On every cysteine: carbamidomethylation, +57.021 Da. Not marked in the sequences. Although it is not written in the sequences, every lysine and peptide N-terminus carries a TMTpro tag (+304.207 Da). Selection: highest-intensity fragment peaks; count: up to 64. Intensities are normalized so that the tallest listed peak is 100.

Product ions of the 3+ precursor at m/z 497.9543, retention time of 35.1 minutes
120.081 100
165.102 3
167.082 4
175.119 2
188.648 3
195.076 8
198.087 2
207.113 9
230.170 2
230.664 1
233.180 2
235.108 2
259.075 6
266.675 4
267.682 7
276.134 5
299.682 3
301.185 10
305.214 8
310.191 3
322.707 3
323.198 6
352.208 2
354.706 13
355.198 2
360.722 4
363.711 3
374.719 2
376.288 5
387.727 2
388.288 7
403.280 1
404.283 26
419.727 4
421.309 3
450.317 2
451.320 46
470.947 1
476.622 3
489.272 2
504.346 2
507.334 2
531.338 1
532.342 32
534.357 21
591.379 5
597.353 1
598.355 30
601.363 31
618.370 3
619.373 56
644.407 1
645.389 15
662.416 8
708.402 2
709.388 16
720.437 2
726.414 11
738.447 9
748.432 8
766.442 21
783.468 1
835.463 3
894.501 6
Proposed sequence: VQSFQM(ox)K
Confidence: 99%
Runners-up: none
Mods: oxidation on M6
Precursor error: -0.1 ppm
Observed mass: 1490.841 Da
Fragment matches: F immonium 120.081, internal-SF-CO 207.113, internal-SF 235.108, y2-CH4SO++ 267.682, internal-FQ 276.134, y2++ 299.682, whole tag 305.214, y3-NH3++ 355.198, y3++ 363.711, a1 376.288, b1 404.283, y1 451.320, p-CH4SO+++ 476.622, a2 504.346, b2 532.342, y2-CH4SO 534.357, a3 591.379, y2 598.355, b3-H2O 601.363, b3 619.373, y3-CH4SO 662.416, y3-H2O 708.402, y3-NH3 709.388, y3 726.414, a4 738.447, b4-H2O 748.432, b4 766.442, b5 894.501

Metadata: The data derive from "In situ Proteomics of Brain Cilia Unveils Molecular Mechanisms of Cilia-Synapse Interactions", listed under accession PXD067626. Biological source: Mus musculus. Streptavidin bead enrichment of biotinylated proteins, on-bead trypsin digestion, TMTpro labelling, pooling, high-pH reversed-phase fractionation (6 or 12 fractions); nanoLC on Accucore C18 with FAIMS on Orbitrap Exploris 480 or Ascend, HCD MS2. Sample conditions: extract: streptavidin-enriched biotinylated proteins; fraction: fraction 9. Digested with trypsin. Acquired with HCD fragmentation.